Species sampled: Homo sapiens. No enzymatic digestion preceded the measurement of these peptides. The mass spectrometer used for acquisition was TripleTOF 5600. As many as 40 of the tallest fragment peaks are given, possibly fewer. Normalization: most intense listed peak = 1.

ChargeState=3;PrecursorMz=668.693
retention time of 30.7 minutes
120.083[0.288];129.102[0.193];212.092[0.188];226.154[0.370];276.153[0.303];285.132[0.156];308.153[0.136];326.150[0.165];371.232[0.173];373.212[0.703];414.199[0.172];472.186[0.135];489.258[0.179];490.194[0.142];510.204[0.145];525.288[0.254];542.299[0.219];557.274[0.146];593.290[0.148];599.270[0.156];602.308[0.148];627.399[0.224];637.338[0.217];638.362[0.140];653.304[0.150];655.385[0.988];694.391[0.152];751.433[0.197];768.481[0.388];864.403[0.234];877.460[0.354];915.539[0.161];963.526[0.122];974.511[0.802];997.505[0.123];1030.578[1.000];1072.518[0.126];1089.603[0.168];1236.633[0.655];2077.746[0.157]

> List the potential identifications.
KIEGNLIFDPNNYLPKE
Posterior probability: 0.99
Could also be: n/a

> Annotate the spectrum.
[(276.153, "y2"), (373.212, "y3"), (877.460, "y7"), (974.511, "y8"), (1236.633, "y10"), (371.232, "b3"), (542.299, "b5"), (655.385, "b6"), (768.481, "b7"), (915.539, "b8"), (1030.578, "b9"), (1072.518, "y9-NH3"), (525.288, "b5-NH3"), (638.362, "b6-NH3"), (751.433, "b7-NH3"), (627.399, "a6"), (226.154, "int PK"), (326.150, "int PNN"), (414.199, "int IEGN"), (602.308, "int PNNYL"), (120.083, "immonium F")]

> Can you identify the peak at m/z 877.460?
At m/z 877.460: y7, corresponding to the last 7 residues (NNYLPKE), charge 1+.

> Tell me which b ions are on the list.
b3, b5, b6, b7, b8 and b9.

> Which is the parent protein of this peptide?
Apolipoprotein B-100 (APOB, P04114), residues 654 to 670.

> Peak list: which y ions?
y2, y3, y7, y8 and y10.